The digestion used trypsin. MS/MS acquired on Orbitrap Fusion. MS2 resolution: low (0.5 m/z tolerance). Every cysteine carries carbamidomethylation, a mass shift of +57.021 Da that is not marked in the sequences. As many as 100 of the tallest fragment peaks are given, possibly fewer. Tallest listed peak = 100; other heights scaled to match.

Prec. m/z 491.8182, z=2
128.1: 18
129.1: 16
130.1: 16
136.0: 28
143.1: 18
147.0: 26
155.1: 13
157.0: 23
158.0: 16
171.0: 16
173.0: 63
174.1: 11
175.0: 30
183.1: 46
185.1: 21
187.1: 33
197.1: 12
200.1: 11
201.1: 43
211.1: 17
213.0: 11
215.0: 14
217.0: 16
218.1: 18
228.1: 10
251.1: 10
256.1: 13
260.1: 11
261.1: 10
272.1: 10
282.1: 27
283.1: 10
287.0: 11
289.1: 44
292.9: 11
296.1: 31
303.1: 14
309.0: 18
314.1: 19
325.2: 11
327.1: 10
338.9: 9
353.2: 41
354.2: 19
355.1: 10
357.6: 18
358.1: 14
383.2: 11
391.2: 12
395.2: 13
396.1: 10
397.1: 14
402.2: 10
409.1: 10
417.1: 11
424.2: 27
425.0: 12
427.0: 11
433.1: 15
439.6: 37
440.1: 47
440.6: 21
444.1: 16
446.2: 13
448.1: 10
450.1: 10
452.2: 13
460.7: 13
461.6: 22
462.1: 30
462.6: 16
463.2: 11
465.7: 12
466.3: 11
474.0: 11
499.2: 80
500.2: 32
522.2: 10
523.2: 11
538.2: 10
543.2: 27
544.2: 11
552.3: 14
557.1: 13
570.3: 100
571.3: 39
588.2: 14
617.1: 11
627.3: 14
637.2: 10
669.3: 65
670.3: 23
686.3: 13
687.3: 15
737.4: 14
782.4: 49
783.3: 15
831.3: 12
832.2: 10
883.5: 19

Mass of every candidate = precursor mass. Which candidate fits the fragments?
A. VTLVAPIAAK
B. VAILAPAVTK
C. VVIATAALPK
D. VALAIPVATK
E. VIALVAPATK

VTLVAPIAAK, listed as A. Per candidate, the matched b and y ions number 11 for A, 4 for B, 5 for C, 4 for D and 4 for E.

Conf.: 99%
Fragment assignments: 147.0 (y1), 173.0 (a2), 183.1 (b2-H2O), 200.1 (y2-H2O), 201.1 (b2), 218.1 (y2), 272.1 (y3-NH3), 289.1 (y3), 296.1 (b3-H2O), 314.1 (b3), 395.2 (b4-H2O), 402.2 (y4), 466.3 (b5-H2O), 499.2 (y5), 500.2 (y5 13C), 570.3 (y6), 571.3 (y6 13C), 669.3 (y7), 670.3 (y7 13C), 782.4 (y8), 783.3 (y8 13C), 883.5 (y9)